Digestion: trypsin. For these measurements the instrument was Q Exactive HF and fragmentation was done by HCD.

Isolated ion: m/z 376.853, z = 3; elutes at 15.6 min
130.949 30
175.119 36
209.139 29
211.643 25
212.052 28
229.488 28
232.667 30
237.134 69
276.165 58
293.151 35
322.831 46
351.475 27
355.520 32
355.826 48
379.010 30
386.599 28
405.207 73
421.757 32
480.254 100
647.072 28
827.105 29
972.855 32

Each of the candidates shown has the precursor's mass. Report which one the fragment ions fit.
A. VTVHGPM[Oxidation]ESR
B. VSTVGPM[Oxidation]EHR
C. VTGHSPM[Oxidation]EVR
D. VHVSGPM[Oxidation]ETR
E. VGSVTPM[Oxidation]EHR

Candidate D: VHVSGPM[Oxidation]ETR.

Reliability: 90%
Could also be: VHVSGP[Oxidation]METR - 5%
Identified fragments (first sequence): y1 (175.119); y2 (276.165); y3 (405.207); b2 (237.134); b5 (480.254); a2 (209.139); precursor-CH4SO+++ (355.520)